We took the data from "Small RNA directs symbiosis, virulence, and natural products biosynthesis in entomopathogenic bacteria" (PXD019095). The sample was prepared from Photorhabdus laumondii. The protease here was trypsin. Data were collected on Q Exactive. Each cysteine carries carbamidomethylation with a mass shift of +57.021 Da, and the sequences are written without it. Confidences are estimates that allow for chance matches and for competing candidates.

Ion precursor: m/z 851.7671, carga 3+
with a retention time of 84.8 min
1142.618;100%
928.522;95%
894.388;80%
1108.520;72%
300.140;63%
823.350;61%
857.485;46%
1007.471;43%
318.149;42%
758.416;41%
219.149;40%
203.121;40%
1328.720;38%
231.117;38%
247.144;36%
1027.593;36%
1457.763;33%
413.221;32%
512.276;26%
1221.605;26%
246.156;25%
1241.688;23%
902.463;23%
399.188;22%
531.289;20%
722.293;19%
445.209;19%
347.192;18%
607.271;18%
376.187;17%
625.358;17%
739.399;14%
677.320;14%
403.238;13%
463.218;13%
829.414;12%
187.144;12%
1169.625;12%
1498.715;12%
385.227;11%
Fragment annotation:
ion	m/z
a2	203.12
b2	231.12
b3-H2O	300.14
b3	318.15
y3	347.19
internal PDSV	399.19
b4-H2O	413.22
internal PDSVI	512.28
y5	607.27
internal PDSVII	625.36
y7	823.35
b8	829.41
y8	894.39
y9	1007.47
y10	1108.52
b11	1169.63
y11	1221.61
y13	1498.72
Possible peptides:
1. VMSIPDSVIINYLTLATDMEAEK	confident
Modifications: none | Chemical formula: C112H185N25O38S2 | Theoretical neutral mass: 2552.2754 Da | Mass error: +1.6 ppm | Intensity explained: 48% | Bond coverage: 12 of 22 | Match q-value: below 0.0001 | Neutral mass: 2552.279 Da | Stretches of unproven order: V1-M2, I4-V8, T17-D18, M19-E20, A21-K23
Probably mixed in: FVESVDVAVNLGIDAR (2+), giving y2 246.16, b2 247.14, b3 376.19, b4 463.22, y5 531.29, b6 677.32, y7 758.42, y8 857.49, y9 928.52, y10 1027.59, y11 1142.62, y12 1241.69, y13 1328.72, y14 1457.76